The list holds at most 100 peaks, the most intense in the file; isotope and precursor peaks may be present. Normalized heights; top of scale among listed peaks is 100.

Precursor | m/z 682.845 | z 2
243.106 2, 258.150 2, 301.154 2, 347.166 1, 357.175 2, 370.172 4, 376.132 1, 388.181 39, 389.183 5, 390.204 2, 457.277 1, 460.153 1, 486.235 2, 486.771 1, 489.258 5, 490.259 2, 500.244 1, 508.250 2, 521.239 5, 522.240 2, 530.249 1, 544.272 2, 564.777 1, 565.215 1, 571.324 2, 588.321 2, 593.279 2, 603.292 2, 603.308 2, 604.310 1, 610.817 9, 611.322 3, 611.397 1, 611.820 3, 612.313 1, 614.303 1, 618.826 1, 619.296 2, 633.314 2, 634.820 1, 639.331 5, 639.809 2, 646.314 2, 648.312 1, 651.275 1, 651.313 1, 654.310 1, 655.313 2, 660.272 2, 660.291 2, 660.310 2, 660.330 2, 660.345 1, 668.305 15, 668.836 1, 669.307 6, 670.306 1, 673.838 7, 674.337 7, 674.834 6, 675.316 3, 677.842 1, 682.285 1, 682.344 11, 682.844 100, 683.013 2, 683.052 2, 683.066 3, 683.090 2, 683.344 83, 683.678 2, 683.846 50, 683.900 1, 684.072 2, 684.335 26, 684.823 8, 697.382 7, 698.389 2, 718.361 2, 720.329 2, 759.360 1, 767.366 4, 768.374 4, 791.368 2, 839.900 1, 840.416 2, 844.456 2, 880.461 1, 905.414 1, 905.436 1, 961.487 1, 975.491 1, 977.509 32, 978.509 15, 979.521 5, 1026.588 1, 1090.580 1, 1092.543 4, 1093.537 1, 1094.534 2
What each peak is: 370.172 = b4-H2O, 388.181 = b4, 389.183 = b4+i, 390.204 = y3, 457.277 = PLVF internal, 489.258 = y8(2+), 521.239 = y4, 522.240 = y4+i, 588.321 = PLVFM internal, 610.817 = y10(2+), 611.322 = y10(2+)+i, 611.820 = y10(2+)+2i, 639.331 = y11(2+), 651.275 = y5-NH3, 668.305 = y5, 669.307 = y5+i, 670.306 = y5+2i, 673.838 = p-H2O(2+), 674.337 = p-NH3(2+), 674.834 = p-NH3(2+)+i, 682.844 = p(2+), 697.382 = b7, 698.389 = b7+i, 767.366 = y6, 844.456 = b8, 880.461 = y7, 975.491 = b9, 977.509 = y8, 978.509 = y8+i, 979.521 = y8+2i, 1092.543 = y9, 1093.537 = y9+i
Best candidate: SGKDPLVFMNEK (firm)
Modifications: none | Formula: C60H97N15O19S | Bonds covered: 9 of 11 | Measured neutral mass: 1363.675 Da | Stretches of unproven order: N10-K12

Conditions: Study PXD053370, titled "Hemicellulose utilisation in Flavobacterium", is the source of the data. This one is from Flavobacterium sp. F52. Experimental condition: strain: DSM2064 (UW101); material: whole cells; medium: minimal A medium with xyloglucan. Proteolysis was carried out with trypsin. What were the spectra measured on? Orbitrap Fusion.